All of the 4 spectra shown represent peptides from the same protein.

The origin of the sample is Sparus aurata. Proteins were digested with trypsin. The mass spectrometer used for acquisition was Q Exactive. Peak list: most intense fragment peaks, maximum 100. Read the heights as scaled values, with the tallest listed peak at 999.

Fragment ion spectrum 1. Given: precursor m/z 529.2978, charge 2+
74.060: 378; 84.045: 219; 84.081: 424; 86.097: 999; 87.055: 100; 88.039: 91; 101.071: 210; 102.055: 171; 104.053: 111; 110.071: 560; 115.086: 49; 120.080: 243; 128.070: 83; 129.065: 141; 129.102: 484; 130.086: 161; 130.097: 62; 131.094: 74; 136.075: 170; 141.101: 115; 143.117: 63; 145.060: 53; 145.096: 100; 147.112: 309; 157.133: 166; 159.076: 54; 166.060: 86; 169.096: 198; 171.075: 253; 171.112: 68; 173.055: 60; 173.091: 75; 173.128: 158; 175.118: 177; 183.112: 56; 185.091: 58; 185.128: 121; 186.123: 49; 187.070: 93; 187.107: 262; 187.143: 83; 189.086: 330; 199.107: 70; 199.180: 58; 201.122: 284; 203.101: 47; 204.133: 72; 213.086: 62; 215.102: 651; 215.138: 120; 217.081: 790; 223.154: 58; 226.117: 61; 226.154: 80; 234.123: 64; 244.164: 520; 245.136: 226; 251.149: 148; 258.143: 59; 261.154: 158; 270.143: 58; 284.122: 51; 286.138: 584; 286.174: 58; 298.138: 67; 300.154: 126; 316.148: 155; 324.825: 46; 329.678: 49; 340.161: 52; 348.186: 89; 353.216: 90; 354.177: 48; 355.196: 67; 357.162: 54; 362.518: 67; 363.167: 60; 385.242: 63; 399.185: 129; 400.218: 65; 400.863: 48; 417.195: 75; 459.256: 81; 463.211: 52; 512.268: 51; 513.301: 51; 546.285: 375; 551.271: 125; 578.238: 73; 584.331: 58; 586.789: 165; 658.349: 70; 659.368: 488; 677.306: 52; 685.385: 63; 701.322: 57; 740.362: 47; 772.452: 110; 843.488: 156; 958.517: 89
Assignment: VDALLSSQPK
Probability: 99%
Alternatives: none close
Fragment annotation:
m/z 84.045: immonium Q-NH3
m/z 84.081: immonium K-NH3
m/z 86.097: immonium L/I
m/z 88.039: immonium D
m/z 101.071: immonium Q
m/z 129.102: y1-H2O+
m/z 130.086: y1-NH3+
m/z 147.112: y1+
m/z 187.107: a2+
m/z 215.102: b2+
m/z 226.154: y2-H2O+
m/z 244.164: y2+
m/z 258.143: a3+
m/z 286.138: b3+
m/z 300.154: int. DAL
m/z 355.196: y3-NH3+
m/z 385.242: int. ALLS
m/z 459.256: y4+
m/z 546.285: y5+
m/z 659.368: y6+
m/z 772.452: y7+
m/z 843.488: y8+
m/z 958.517: y9+

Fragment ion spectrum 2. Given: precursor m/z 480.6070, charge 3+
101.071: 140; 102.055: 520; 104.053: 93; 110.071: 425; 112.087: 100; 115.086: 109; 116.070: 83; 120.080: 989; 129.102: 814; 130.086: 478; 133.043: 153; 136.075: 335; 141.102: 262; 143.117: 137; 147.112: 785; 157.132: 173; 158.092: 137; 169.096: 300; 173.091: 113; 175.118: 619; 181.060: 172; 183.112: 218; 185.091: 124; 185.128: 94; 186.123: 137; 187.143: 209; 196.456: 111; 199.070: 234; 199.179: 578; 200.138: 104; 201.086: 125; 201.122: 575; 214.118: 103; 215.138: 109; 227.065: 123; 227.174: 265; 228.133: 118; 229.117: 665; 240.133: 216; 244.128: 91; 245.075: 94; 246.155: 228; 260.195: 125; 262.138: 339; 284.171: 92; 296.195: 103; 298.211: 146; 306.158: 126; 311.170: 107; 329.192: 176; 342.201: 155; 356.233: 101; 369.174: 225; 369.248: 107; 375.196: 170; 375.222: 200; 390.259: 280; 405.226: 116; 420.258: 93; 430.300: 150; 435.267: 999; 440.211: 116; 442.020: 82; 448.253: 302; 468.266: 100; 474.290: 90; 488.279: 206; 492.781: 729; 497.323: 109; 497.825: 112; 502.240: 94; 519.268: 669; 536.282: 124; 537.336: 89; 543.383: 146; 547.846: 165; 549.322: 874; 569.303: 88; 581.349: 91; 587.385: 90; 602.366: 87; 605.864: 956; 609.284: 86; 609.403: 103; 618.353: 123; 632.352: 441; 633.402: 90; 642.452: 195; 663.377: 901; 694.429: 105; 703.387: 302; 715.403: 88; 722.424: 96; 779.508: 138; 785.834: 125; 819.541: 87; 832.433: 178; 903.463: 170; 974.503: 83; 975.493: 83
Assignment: ILAAPAAEALNVMR
Probability: 99%
Alternatives: none close
Fragment annotation:
m/z 102.055: immonium E
m/z 104.053: immonium M
m/z 112.087: immonium R-NH3
m/z 158.092: y1-NH3+
m/z 175.118: y1+
m/z 199.179: a2+
m/z 227.174: b2+
m/z 298.211: b3+
m/z 306.158: y2+
m/z 369.248: b4+
m/z 405.226: y3+
m/z 502.240: y4-NH3+
m/z 519.268: y4+
m/z 536.282: y10++
m/z 537.336: b6+
m/z 632.352: y5+
m/z 703.387: y6+
m/z 832.433: y7+
m/z 903.463: y8+
m/z 974.503: y9+

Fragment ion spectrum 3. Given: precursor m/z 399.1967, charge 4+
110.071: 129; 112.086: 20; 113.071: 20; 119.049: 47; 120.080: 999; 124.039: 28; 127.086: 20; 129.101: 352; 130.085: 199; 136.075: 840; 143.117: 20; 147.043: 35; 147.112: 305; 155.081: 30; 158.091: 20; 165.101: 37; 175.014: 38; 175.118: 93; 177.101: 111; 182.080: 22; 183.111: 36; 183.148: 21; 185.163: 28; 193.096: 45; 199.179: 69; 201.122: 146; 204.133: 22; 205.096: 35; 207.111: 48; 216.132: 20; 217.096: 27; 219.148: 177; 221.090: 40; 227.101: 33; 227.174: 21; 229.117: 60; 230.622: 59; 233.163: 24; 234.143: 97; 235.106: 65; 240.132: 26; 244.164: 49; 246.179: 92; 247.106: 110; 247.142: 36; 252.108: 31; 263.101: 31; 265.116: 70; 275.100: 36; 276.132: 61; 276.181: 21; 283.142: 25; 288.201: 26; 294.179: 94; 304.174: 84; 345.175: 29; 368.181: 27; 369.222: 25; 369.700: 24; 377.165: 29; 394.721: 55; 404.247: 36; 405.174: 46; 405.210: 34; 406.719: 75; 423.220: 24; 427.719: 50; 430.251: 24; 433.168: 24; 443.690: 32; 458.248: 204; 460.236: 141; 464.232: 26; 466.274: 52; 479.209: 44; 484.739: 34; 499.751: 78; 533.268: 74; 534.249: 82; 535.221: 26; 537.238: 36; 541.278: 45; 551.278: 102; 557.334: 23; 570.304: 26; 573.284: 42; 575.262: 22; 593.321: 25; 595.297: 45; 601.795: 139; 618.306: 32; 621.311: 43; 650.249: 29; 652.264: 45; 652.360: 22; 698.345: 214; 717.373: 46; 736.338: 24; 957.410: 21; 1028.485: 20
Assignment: VEYGFADDRHSAVK
Probability: 99%
Alternatives: none close
Fragment annotation:
m/z 110.071: immonium H
m/z 112.086: immonium R-NH3
m/z 120.080: immonium F
m/z 129.101: y1-H2O+
m/z 130.085: y1-NH3+
m/z 136.075: immonium Y
m/z 147.112: y1+
m/z 177.101: int. GF-CO
m/z 193.096: int. YG-CO
m/z 201.122: a2+
m/z 205.096: int. GF
m/z 221.090: int. YG
m/z 229.117: b2+
m/z 246.179: y2+
m/z 276.132: int. GFA
m/z 404.247: y4+
m/z 406.719: y7++
m/z 464.232: y8++
m/z 499.751: y9++
m/z 573.284: y10++
m/z 601.795: y11++

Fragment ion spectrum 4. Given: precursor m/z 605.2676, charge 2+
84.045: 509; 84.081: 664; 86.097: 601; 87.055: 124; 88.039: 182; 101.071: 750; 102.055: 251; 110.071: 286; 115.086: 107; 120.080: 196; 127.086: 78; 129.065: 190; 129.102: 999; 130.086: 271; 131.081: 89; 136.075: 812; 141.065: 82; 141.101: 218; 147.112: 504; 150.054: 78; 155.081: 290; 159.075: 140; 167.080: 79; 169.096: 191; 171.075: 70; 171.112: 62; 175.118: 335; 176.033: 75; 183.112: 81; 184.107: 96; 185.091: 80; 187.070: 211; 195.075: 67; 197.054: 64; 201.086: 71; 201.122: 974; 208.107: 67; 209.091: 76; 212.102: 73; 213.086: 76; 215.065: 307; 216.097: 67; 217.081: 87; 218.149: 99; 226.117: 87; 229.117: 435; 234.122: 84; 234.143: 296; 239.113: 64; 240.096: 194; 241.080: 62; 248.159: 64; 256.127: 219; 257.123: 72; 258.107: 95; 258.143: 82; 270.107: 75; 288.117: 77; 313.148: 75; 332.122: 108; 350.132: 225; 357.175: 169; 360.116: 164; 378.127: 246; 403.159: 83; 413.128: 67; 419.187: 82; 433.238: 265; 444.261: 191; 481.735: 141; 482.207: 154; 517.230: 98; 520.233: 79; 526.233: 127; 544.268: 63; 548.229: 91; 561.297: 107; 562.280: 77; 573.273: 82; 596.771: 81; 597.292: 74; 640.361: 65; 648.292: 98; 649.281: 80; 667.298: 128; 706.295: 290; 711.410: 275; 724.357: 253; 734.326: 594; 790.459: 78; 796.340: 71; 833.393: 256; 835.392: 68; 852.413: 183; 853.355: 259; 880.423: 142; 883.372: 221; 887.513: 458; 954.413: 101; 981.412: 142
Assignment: VEQFGTEEDR
Probability: 90%
Alternatives: none close
Fragment annotation:
m/z 84.045: immonium E-H2O
m/z 88.039: immonium D
m/z 101.071: immonium Q
m/z 102.055: immonium E
m/z 120.080: immonium F
m/z 175.118: y1+
m/z 201.122: a2+
m/z 229.117: b2+
m/z 357.175: b3+
m/z 419.187: y3+
m/z 482.207: y8-H2O++
m/z 548.229: y4+
m/z 649.281: y5+
m/z 706.295: y6+
m/z 853.355: y7+
m/z 981.412: y8+

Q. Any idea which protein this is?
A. UDP-glucose ceramide glucosyltransferase-like 1 (UGGT1, A0A671YMB6).